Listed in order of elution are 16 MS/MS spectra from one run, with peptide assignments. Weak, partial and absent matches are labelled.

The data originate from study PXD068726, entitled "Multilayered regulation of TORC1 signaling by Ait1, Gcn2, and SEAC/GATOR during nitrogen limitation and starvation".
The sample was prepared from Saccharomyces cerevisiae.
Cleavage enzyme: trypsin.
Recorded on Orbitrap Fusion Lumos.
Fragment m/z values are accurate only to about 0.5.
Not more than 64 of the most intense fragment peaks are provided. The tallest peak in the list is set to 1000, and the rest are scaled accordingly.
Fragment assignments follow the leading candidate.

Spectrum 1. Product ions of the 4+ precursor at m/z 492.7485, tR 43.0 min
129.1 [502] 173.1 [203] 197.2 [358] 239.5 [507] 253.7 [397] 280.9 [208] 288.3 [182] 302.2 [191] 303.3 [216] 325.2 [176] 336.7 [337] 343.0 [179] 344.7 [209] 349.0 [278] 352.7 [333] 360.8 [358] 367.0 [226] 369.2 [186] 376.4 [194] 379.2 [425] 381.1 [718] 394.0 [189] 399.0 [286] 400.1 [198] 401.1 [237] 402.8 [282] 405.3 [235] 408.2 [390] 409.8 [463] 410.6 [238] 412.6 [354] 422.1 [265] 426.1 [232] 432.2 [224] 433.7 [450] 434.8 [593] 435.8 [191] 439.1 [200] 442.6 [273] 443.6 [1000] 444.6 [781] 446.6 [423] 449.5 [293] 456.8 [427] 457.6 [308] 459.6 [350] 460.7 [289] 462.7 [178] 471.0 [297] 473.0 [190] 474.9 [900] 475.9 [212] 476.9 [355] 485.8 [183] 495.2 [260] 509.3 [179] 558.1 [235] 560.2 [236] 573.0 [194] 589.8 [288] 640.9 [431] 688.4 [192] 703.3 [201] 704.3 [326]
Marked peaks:
432.2 y3 +QER
560.2 y4 +Q
129.1 b2^2+ +KQ
Likeliest peptide: KQIDQHQVNDTTQQER (about even, 50%); alternatively QIDQHQVNDTTQQERK (less likely, 10%)
Measured neutral mass: 1966.965 Da

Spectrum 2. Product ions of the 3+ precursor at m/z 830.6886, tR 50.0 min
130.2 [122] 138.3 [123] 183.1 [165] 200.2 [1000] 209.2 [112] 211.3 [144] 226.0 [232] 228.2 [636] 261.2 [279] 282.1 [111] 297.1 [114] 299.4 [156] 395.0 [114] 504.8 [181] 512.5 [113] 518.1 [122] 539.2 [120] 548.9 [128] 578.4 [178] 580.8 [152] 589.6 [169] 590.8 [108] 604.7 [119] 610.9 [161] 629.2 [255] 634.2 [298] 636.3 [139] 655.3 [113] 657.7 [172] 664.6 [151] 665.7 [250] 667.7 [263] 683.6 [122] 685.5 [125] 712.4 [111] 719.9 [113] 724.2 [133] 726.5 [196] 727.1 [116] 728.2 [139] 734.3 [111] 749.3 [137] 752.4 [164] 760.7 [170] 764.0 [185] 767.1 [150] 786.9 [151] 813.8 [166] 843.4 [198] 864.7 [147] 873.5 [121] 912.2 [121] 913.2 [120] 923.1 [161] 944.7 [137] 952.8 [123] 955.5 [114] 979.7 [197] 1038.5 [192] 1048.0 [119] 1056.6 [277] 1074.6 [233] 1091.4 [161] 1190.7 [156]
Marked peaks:
261.2 y2 +NK
634.2 y5 +EED
749.3 y6 +D
767.1 y13^2+
228.2 b2 +NL
629.2 b6
752.4 b14^2+
1091.4 y10-H3PO4
282.1 b3-NH3
944.7 b18-H3PO4^2+
200.2 a2
786.9 b15-H3PO4^2+ or y21-H2O^3+
Likeliest peptide: NLATQTQNSSKQDSS[Phospho]ADEEDNK (about even, 50%); alternatively NLATQTQNSSKQDS[Phospho]SADEEDNK (less likely, 35%)
Organism: Saccharomyces cerevisiae | Measured neutral mass: 2489.044 Da

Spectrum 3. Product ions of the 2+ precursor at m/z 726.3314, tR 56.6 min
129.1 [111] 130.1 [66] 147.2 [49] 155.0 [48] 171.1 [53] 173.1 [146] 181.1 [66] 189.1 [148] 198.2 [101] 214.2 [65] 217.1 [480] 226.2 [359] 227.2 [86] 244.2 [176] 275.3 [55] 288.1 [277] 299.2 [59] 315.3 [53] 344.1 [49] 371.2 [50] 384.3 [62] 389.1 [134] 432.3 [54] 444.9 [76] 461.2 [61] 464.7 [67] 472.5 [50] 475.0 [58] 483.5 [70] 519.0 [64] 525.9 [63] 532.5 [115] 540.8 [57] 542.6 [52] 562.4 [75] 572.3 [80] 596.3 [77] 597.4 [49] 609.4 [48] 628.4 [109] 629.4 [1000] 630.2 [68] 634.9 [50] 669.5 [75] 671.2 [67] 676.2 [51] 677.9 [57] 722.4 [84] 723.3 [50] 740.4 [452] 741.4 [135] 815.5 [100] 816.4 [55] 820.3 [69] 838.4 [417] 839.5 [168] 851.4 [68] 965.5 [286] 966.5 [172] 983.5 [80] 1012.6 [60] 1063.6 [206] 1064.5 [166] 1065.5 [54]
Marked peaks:
147.2 y1 +K
244.2 y2 +P
838.4 y8
1063.6 y10 +PQ
532.5 y10^2+
217.1 b2 +SE
288.1 b3 +A
389.1 b4 +T
129.1 y1-H2O
226.2 y2-H2O
384.3 y4-H3PO4
572.3 y6-H3PO4
740.4 y8-H3PO4
820.3 y8-H2O
965.5 y10-H3PO4
596.3 b6-H2O
189.1 a2
839.5 y8 iso1
1064.5 y10 iso1
Likeliest peptide: SEATPQPATSAS[Phospho]PK (more likely than not, 75%); alternatively SEATPQPATS[Phospho]ASPK (less likely, 15%); alternatively SEATPQPAT[Phospho]SASPK (less likely, 5%)
Organism: Saccharomyces cerevisiae | Measured neutral mass: 1450.648 Da

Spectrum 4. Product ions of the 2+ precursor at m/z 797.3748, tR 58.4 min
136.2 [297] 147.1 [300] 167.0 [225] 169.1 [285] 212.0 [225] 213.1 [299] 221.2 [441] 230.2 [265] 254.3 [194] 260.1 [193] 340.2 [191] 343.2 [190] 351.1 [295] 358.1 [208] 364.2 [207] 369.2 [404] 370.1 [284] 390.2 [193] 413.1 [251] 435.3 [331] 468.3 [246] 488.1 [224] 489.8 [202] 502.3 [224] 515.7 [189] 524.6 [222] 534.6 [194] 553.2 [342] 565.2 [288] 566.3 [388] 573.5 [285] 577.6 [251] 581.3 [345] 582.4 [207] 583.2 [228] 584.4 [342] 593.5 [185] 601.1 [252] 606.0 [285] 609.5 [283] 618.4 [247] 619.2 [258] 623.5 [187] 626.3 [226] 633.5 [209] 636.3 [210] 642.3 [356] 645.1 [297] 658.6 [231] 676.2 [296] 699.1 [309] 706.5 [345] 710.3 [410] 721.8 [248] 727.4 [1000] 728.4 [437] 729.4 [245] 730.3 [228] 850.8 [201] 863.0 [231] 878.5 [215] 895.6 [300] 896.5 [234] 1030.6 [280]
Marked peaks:
147.1 y1 +K
260.1 y2 +I
502.3 y4 +NQ
727.4 y6 +PQ
895.6 y8 +PA
230.2 b2 +QT
699.1 b6
878.5 y8-NH3
212.0 b2-H2O
213.1 b2-NH3
413.1 b4-H2O
728.4 y6 iso1
Likeliest peptide: QTSNST[Phospho]PAPQNQIK (about even, 45%); alternatively QTSNS[Phospho]TPAPQNQIK (less likely, 25%); alternatively QTS[Phospho]NSTPAPQNQIK (less likely, 25%)
Organism: Saccharomyces cerevisiae | Measured neutral mass: 1592.735 Da

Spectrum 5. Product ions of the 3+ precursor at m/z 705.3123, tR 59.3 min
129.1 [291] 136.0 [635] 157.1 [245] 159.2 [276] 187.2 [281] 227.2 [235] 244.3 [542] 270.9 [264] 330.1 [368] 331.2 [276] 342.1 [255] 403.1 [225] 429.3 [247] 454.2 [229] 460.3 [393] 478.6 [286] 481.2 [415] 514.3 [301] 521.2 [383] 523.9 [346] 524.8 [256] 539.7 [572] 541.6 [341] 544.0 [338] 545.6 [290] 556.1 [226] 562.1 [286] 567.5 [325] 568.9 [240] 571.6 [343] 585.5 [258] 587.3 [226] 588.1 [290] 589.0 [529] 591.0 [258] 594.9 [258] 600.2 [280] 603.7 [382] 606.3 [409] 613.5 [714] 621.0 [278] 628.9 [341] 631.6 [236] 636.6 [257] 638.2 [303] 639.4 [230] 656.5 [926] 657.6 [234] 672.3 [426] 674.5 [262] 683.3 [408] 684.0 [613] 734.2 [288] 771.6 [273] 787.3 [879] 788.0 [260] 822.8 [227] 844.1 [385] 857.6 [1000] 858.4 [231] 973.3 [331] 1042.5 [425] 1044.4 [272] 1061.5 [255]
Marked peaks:
244.3 y2 +PK
460.3 y4 +ES
588.1 y5 +Q
571.6 y10^2+
342.1 b3 +RAN
672.3 b6 +SNE
787.3 b7 +D
973.3 b9 +GE
227.2 y2-NH3
129.1 a1 or y1-H2O
429.3 b4 or y8-H3PO4^2+
Likeliest peptide: RANSNEDGESVS[Phospho]SIQESPK (about even, 45%); alternatively RANSNEDGESVSS[Phospho]IQESPK (less likely, 35%); alternatively RANSNEDGES[Phospho]VSSIQESPK (less likely, 15%)
Organism: Saccharomyces cerevisiae | Measured neutral mass: 2112.915 Da

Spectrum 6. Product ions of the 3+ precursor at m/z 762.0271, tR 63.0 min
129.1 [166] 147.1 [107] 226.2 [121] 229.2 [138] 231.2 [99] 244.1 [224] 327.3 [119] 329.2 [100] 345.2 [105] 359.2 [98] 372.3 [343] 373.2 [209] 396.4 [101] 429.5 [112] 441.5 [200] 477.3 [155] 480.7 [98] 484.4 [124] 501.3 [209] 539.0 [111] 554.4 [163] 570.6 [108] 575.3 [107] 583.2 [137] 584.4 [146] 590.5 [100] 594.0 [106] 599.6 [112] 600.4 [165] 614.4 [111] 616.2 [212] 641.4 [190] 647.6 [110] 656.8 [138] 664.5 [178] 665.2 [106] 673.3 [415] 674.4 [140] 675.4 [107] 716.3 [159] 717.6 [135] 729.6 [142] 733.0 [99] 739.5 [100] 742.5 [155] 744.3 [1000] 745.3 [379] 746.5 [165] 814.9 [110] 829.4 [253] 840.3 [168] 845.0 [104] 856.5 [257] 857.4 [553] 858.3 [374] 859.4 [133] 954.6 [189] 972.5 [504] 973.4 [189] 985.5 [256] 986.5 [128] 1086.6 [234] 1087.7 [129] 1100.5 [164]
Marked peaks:
147.1 y1 +K
372.3 y3 +PK
739.5 y6 +SIS[Phospho]
954.6 y8 +NT
329.2 b3 +RTA
501.3 b5 +GD
673.3 b7 +DG
744.3 b8 +A
857.4 b9 +L
429.5 b9^2+
972.5 b10 +D
1100.5 b11 +Q
554.4 y5-H3PO4
641.4 y6-H3PO4
742.5 y7-H3PO4
856.5 y8-H3PO4
985.5 y9-H3PO4
1086.6 y10-H3PO4
716.3 a8
829.4 a9
656.8 y11^2+ or b13-H2O^2+
840.3 y7 or b9-NH3
729.6 prec-H3PO4^3+
674.4 b7 iso1
745.3 b8 iso1
858.3 b9 iso1
973.4 b10 iso1
986.5 y9-H3PO4 iso1
1087.7 y10-H3PO4 iso1
Likeliest peptide: RTAGDDGALDQTENTSIS[Phospho]PKK (almost certain, 98%)
PTMs: phosphorylation on S18 | Molecular formula: C89H151N28O40P | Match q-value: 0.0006 | Organism: Saccharomyces cerevisiae | Measured neutral mass: 2283.059 Da

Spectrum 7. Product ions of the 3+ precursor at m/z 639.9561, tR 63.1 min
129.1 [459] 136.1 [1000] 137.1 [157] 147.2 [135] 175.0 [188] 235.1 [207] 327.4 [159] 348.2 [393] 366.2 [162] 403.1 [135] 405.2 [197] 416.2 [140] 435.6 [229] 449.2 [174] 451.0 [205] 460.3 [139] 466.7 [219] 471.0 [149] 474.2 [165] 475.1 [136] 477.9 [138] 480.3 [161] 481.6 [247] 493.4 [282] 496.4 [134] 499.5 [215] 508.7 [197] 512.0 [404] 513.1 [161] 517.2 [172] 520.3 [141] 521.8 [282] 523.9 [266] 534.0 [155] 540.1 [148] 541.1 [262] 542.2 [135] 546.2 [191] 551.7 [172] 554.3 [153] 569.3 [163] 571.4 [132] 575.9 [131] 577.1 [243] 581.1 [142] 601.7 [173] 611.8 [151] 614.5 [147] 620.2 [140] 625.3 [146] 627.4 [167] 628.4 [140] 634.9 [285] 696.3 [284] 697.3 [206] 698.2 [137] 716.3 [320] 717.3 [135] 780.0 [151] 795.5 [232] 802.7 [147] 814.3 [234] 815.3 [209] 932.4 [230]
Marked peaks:
175.0 y1 +R
625.3 y5
696.3 y6 +A
795.5 y7 +V
932.4 y8 +H
466.7 y8^2+
546.2 b4
611.8 b10^2+
Likeliest peptide: KSSY[Phospho]SQPQHVAMMTSR (about even, 40%); alternatively KS[Phospho]SYSQPQHVAMMTSR (less likely, 25%); alternatively KSS[Phospho]YSQPQHVAMMTSR (less likely, 20%)
Organism: Saccharomyces cerevisiae | Measured neutral mass: 1916.846 Da

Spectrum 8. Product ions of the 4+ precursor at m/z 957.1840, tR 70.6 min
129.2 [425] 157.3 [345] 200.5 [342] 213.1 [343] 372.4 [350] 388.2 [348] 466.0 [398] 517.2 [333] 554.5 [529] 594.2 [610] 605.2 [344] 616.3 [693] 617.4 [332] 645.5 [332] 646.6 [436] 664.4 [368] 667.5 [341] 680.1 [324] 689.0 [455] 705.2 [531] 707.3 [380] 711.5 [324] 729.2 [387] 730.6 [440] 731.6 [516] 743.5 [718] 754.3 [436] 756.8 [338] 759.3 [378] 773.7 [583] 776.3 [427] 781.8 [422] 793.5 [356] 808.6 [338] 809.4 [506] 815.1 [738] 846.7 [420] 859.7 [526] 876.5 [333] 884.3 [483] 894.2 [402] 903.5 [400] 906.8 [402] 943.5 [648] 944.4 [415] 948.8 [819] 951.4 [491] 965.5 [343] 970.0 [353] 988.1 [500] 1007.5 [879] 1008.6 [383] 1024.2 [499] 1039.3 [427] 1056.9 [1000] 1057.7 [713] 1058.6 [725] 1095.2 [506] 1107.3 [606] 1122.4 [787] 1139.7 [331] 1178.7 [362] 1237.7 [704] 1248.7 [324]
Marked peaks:
1107.3 y19^2+
754.3 b8
756.8 b16^2+
906.8 b19^2+ +TTP
1178.7 b24^2+
1056.9 b22^2+ or y18^2+
Likeliest peptide: AEGSHANSPDSSNSNGTTPISTKDSS[Phospho]SQLDNELNRK (less likely, 30%); alternatively AEGSHANSPDSSNSNGTTPISTKDSSS[Phospho]QLDNELNRK (less likely, 30%); alternatively AEGSHANSPDSSNSNGTTPISTKDS[Phospho]SSQLDNELNRK (less likely, 25%)
Organism: Saccharomyces cerevisiae | Measured neutral mass: 3824.707 Da

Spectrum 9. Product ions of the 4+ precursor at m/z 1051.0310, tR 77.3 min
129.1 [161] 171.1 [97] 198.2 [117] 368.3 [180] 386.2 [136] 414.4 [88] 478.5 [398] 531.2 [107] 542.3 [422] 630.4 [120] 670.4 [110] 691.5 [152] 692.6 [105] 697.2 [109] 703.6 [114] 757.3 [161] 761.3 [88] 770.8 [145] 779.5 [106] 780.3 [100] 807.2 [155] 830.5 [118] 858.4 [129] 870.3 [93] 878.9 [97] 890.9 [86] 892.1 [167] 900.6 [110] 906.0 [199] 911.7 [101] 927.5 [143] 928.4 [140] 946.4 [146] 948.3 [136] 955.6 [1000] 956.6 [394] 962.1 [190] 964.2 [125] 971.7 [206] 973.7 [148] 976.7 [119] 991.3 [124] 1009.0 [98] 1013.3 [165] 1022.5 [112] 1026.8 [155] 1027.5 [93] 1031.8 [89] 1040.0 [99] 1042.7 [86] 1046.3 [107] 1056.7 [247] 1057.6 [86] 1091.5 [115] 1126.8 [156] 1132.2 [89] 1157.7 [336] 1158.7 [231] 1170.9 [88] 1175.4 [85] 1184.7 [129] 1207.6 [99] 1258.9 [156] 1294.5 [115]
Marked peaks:
542.3 y5
670.4 y6 +K
757.3 y7 +S
858.4 y8 +T
955.6 y9 +P
478.5 y9^2+
1056.7 y10 +T
1157.7 y11 +T
927.5 y18^2+
1040.0 y20^2+ +PK
878.9 b16^2+
1258.9 b23^2+
1294.5 b24^2+ +A
198.2 b2-H2O
386.2 b4-H3PO4
1013.3 b19-H3PO4^2+ or y29-H3PO4^3+
1026.8 prec-H3PO4^4+
956.6 y9 iso1
1057.6 y10 iso1
1158.7 y11 iso1
Likeliest peptide: SKTS[Phospho]PIISTAHTPQQVAQS[Phospho]PKAPAQETVTTPTSKPAQAR (about even, 45%); alternatively S[Phospho]KTSPIISTAHTPQQVAQS[Phospho]PKAPAQETVTTPTSKPAQAR (less likely, 25%); alternatively SKT[Phospho]SPIISTAHTPQQVAQS[Phospho]PKAPAQETVTTPTSKPAQAR (less likely, 10%)
Measured neutral mass: 4200.095 Da

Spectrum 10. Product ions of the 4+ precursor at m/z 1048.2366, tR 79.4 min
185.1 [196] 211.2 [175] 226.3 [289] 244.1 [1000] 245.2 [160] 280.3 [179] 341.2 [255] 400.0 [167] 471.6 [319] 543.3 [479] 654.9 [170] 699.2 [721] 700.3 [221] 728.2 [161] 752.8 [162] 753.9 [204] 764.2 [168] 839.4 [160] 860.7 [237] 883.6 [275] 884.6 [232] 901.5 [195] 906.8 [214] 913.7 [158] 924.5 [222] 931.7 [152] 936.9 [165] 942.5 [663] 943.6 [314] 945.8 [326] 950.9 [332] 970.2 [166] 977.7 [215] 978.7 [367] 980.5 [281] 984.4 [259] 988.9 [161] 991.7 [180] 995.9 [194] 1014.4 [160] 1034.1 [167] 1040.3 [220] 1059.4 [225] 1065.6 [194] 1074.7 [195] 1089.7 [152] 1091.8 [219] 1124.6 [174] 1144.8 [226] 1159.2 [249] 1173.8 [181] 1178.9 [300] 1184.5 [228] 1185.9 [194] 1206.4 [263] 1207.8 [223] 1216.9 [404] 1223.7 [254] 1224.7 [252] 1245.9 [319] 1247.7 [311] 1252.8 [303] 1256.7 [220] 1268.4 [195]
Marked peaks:
543.3 y5
942.5 y9
1223.7 y12 +PLA
977.7 y28^3+
913.7 b24^3+
924.5 y9-H2O
1256.7 b22-H2O^2+
244.1 b2 or y2
341.2 b3-H2O or y3-H2O
943.6 y9 iso1
Likeliest peptide: ENDT[Phospho]TTTTNTTLQDRRDSDNAVHAAASPLAPSNTPSDPK (less likely, 20%); alternatively ENDTT[Phospho]TTTNTTLQDRRDSDNAVHAAASPLAPSNTPSDPK (less likely, 15%); alternatively ENDTTTTTNTTLQDRRDSDNAVHAAAS[Phospho]PLAPSNTPSDPK (less likely, 10%); alternatively ENDTTT[Phospho]TTNTTLQDRRDSDNAVHAAASPLAPSNTPSDPK (less likely, 10%)
Measured neutral mass: 4188.917 Da

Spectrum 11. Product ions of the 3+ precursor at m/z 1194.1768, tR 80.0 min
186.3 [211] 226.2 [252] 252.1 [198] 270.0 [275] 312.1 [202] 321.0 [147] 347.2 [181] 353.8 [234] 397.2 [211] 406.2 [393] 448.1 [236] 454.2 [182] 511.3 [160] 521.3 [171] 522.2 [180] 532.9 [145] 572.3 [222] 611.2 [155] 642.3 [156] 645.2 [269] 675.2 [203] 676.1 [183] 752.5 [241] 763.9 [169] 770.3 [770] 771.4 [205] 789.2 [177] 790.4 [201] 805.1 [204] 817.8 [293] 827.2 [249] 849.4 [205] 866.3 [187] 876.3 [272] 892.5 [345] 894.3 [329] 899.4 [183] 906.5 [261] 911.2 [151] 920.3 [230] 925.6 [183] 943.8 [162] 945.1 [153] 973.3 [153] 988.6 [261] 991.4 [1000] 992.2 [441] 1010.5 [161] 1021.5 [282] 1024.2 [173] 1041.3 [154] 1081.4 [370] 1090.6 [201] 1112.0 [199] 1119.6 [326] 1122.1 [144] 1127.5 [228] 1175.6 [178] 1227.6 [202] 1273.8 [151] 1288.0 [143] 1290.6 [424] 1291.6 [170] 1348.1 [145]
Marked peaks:
406.2 y4
521.3 y5 +D
894.3 y8 +EED
991.4 y9 +P
1090.6 y10 +V
1227.6 y11 +H
347.2 b4
789.2 b8
876.3 y8-H2O
1290.6 y25-H3PO4^2+
899.4 b19-H3PO4^2+
992.2 y9 iso1
Likeliest peptide: GSSDSNIKNS[Phospho]PGGNSVGQESELEHVPEEDDSGDK (about even, 55%); alternatively GSSDS[Phospho]NIKNSPGGNSVGQESELEHVPEEDDSGDK (less likely, 10%); alternatively GSSDSNIKNSPGGNS[Phospho]VGQESELEHVPEEDDSGDK (less likely, 10%); alternatively GSSDSNIKNSPGGNSVGQES[Phospho]ELEHVPEEDDSGDK (less likely, 5%)
Organism: Saccharomyces cerevisiae | Measured neutral mass: 3579.509 Da

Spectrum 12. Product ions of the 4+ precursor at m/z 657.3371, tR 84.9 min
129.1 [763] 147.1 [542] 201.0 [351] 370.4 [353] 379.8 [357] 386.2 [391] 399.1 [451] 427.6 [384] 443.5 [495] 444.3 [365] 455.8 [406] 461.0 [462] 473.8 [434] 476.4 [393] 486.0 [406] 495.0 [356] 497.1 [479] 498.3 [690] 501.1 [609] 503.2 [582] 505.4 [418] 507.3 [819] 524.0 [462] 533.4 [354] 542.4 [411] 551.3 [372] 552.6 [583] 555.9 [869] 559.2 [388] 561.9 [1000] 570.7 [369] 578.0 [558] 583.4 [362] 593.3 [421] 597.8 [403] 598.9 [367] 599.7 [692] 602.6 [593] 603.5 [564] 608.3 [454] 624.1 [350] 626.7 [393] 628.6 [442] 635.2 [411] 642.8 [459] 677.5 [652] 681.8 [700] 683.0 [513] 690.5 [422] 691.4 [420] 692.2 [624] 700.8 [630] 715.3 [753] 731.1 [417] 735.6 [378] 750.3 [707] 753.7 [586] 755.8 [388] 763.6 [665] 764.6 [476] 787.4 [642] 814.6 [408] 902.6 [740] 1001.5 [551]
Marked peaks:
147.1 y1 +K
787.4 y7
902.6 y8 +D
1001.5 y9 +V
593.3 b4
476.4 b7^2+ +TC[Carbamidomethyl]P
129.1 a1 or y1-H2O
Likeliest peptide: RRIS[Phospho]TC[Carbamidomethyl]PSTASTAGVVDNATLIQK (less likely, 30%); alternatively RRIST[Phospho]C[Carbamidomethyl]PSTASTAGVVDNATLIQK (less likely, 20%); alternatively RRISTC[Carbamidomethyl]PS[Phospho]TASTAGVVDNATLIQK (less likely, 15%); alternatively RRISTC[Carbamidomethyl]PSTAS[Phospho]TAGVVDNATLIQK (less likely, 10%)
Measured neutral mass: 2625.319 Da

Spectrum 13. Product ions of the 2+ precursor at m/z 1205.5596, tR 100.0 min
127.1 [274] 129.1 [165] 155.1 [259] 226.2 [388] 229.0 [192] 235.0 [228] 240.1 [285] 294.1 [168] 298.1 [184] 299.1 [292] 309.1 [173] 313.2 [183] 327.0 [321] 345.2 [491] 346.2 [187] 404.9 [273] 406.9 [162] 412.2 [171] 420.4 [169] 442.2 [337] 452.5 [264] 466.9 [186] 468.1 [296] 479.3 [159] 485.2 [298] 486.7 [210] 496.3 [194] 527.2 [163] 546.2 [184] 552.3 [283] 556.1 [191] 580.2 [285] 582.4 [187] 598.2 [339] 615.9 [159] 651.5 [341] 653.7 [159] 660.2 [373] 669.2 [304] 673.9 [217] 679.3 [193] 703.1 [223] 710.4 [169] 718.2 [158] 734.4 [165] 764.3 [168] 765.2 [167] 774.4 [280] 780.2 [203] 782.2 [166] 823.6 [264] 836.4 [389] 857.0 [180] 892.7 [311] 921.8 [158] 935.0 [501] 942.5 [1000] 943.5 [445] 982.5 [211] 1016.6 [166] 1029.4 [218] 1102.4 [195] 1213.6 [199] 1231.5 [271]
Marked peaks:
345.2 y3 +PTK
546.2 y5 +SN
660.2 y6 +N
774.4 y7 +N
942.5 y9 +PA
1029.4 y10 +S
1231.5 y12 +DS
129.1 y1-H2O
442.2 y4-NH3
1213.6 y12-H2O
127.1 b2-H3PO4
294.1 b3-H2O
327.0 b4-H3PO4
485.2 b6-H3PO4
598.2 b7-H3PO4
669.2 b8-H3PO4
943.5 y9 iso1
Likeliest peptide: S[Phospho]GSIGTLANANIDSSPANNSNPTK (highly likely, 90%)
PTMs: phosphorylation on S1 | Molecular formula: C94H157N30O42P | Organism: Saccharomyces cerevisiae | Measured neutral mass: 2409.105 Da

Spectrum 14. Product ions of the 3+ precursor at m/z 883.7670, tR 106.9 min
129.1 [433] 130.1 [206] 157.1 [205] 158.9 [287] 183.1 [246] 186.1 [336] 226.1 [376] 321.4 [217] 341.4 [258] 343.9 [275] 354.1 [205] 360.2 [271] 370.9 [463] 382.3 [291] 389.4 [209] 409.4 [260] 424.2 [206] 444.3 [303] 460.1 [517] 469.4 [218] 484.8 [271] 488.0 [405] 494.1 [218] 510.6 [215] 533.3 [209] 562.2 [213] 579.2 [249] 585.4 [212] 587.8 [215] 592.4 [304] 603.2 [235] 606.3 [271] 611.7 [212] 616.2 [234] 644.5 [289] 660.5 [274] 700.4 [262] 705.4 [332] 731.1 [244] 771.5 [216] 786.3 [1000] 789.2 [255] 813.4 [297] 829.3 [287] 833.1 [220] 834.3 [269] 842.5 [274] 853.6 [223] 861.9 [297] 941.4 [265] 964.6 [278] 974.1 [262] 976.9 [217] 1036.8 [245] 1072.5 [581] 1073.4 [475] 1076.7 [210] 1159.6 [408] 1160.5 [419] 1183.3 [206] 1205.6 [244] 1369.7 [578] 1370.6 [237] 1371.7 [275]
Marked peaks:
360.2 y3 +GQR
1072.5 y9
1159.6 y10 +S
1369.7 y12 +PI
700.4 b7
813.4 b8 +I
157.1 y1-H2O
585.4 y5-NH3
1183.3 y22-H3PO4^2+
226.1 b3-H2O
842.5 y7-H2O or a9
1073.4 y9 iso1
1370.6 y12 iso1
Likeliest peptide: VSGEDVIIGKTT[Phospho]PISPDEEELGQR (more likely than not, 75%); alternatively VSGEDVIIGKT[Phospho]TPISPDEEELGQR (less likely, 10%)
Organism: Saccharomyces cerevisiae | Measured neutral mass: 2648.279 Da

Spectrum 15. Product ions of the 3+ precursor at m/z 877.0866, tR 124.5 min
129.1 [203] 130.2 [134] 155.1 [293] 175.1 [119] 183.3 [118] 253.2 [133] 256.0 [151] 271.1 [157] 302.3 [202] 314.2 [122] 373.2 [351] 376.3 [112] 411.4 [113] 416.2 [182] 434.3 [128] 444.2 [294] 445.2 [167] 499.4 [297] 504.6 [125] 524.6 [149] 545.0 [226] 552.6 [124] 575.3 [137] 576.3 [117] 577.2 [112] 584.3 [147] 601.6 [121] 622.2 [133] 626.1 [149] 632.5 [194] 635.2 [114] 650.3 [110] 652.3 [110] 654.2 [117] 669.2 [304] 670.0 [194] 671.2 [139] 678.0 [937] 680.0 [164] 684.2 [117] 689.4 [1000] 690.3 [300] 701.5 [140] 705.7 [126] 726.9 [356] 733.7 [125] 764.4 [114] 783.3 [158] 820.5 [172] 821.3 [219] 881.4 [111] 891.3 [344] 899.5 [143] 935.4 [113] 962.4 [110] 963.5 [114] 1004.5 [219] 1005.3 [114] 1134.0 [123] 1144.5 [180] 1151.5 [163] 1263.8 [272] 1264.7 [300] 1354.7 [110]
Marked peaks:
376.3 y4
689.4 y7 +PES
820.5 y8 +M
891.3 y9 +A
962.4 y10 +A
1263.8 y13 +PGF
632.5 y13^2+
881.4 b8
684.2 b13^2+
129.1 y1-H2O
271.1 b3-H3PO4
821.3 b17-H3PO4^2+
635.2 b13-H3PO4^2+ or b6-H2O
690.3 y7 iso1
Likeliest peptide: NS[Phospho]SVGKIDLGDTVPGFAAMPESAASK (about even, 55%); alternatively NSS[Phospho]VGKIDLGDTVPGFAAMPESAASK (less likely, 35%)
Organism: Saccharomyces cerevisiae | Measured neutral mass: 2628.238 Da

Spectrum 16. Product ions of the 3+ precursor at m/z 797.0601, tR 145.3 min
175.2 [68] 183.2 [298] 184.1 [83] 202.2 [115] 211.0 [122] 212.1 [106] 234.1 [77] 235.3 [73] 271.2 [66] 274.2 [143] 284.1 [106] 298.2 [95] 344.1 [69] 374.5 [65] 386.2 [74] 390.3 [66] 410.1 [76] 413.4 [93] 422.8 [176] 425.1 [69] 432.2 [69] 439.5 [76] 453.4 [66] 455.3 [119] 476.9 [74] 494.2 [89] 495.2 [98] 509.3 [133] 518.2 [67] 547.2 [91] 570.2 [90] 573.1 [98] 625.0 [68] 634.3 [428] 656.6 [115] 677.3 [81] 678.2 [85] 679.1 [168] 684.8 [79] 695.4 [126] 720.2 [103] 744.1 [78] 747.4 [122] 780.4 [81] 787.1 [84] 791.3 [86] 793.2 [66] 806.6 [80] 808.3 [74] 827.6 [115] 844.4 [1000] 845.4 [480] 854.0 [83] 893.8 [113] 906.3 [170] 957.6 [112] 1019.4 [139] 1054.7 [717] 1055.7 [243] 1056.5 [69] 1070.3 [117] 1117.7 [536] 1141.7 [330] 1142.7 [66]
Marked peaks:
175.2 y1 +R
274.2 y2 +V
547.2 y5 +GSE
634.3 y6 +S
747.4 y7 +I
374.5 y7^2+
844.4 y8 +P
422.8 y8^2+
957.6 y9 +I
1054.7 y10 +P
1141.7 y11 +S
793.2 b6
906.3 b7 +L
625.0 b10^2+ +QTI
386.2 y3-NH3
271.2 b3-H3PO4
695.4 b6-H3PO4
808.3 b7-H3PO4
202.2 b2 or y3^2+
791.3 prec-H2O^3+
845.4 y8 iso1
1055.7 y10 iso1
Likeliest peptide: SNS[Phospho]FYNLQTISPIPISGSEVR (more likely than not, 65%); alternatively S[Phospho]NSFYNLQTISPIPISGSEVR (less likely, 30%); alternatively SNSFY[Phospho]NLQTISPIPISGSEVR (less likely, 5%)
Organism: Saccharomyces cerevisiae | Measured neutral mass: 2388.158 Da